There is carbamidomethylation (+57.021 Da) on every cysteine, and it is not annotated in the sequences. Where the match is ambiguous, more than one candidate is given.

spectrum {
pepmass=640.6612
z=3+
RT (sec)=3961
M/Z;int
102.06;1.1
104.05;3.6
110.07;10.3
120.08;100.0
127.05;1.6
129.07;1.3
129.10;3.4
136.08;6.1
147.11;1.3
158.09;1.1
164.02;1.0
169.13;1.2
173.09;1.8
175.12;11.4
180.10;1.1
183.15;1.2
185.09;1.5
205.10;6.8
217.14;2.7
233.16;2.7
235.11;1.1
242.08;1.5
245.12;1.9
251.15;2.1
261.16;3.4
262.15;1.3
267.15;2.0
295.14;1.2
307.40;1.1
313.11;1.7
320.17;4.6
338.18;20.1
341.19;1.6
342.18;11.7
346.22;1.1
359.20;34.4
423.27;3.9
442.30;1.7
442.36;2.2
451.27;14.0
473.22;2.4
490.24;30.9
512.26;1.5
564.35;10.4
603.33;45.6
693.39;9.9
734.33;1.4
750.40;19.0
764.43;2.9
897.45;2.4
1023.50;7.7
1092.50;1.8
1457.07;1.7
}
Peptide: LSHLIEAGSDFFLMPSR 99%
PTMs: none
Matched intensity: 90%
Bonds covered: 12 of 16
Residues whose order the peaks leave open: L1-H3, G8-D10
Fragment matches:
- 102.06: immonium E
- 104.05: immonium M
- 110.07: immonium H
- 120.08: immonium F
- 129.07: internal AG
- 158.09: y1-NH3
- 175.12: y1
- 180.10: y3^2+
- 185.09: internal PS
- 233.16: internal FL-CO
- 245.12: y2-NH3
- 251.15: internal HL
- 261.16: internal FL
- 262.15: y2
- 267.15: internal FF-CO
- 295.14: internal FF
- 320.17: b3-H2O
- 338.18: b3
- 341.19: y3-H2O
- 342.18: y3-NH3
- 359.20: y3
- 423.27: a4
- 451.27: b4
- 473.22: y4-NH3
- 490.24: y4
- 512.26: b10^2+
- 564.35: b5
- 603.33: y5
- 693.39: b6
- 750.40: y6
- 764.43: b7
- 897.45: y7
- 1023.50: b10

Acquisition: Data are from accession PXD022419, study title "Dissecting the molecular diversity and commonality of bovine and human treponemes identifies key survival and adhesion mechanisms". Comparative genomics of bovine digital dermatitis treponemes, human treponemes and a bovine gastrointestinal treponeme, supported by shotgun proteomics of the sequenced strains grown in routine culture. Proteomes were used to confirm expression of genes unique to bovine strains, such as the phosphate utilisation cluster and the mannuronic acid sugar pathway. Conditions of this sample: material: cell pellet. The digesting enzyme was trypsin. Run on Q Exactive.